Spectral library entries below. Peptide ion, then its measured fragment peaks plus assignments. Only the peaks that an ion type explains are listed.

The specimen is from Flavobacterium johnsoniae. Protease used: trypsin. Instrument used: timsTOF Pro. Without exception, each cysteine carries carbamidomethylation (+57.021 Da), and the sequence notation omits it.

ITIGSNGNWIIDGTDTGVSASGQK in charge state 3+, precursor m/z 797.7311
332.1910 <12> <y3> | 419.2280 <16> <y4> | 490.2590 <13> <y5> | 545.2620 <11> <y12-H2O++> | 577.2930 <100> <y6> | 668.3300 <15> <y14++> | 676.3640 <23> <y7> | 733.3860 <70> <y8> | 757.3790 <48> <b8> | 834.4290 <43> <y9>
915.4710 <13> <a9> | 926.4470 <24> <b9-NH3> | 943.4700 <53> <b9> | 949.4630 <41> <y10> | 1032.4840 <13> <y21++> | 1039.5350 <14> <b10-NH3> | 1050.5081 <12> <y11> | 1056.5510 <53> <b10> | 1089.5250 <12> <y12-H2O> | 1107.5389 <22> <y12>
1222.5570 <38> <y13> | 1317.6340 <21> <y14-H2O> | 1335.6440 <17> <y14> | 1658.8051 <21> <b16> | 1697.8190 <20> <b17-H2O> | 2045.9620 <29> <y21-H2O> | 2160.0530 <28> <y22-NH3>
Est. probability: 99%

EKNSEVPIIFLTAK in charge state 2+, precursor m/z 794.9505
240.1300 <1> <b2-H2O> | 372.1890 <2> <b3> | 432.2840 <1> <y4> | 459.2260 <1> <b4> | 570.2550 <2> <b5-H2O> | 579.3500 <2> <y5> | 588.2620 <2> <b5> | 669.3190 <6> <b6-H2O> | 687.3300 <5> <b6> | 692.4240 <2> <y6>
712.9050 <1> <b13-H2O++> | 902.5710 <15> <y8> | 1001.6330 <5> <y9> | 1130.6820 <1> <y10> | 1217.7159 <2> <y11> | 1331.7510 <3> <y12> | 1459.8621 <2> <y13> | 1588.8970 <100> <precursor>
Est. probability: 99%

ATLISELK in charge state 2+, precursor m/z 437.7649
260.1970 <24> <y2> | 268.1680 <4> <b3-H2O> | 312.1560 <10> <internal-ISE-H2O> | 330.1670 <11> <internal-ISE> | 371.2260 <5> <y3-H2O> | 381.2470 <3> <b4-H2O> | 389.2370 <8> <y3> | 415.2560 <3> <internal-TLIS> | 476.2740 <91> <y4> | 571.3390 <8> <y5-H2O>
589.3610 <100> <y5> | 702.4410 <90> <y6> | 803.4830 <10> <y7>
Est. probability: 99%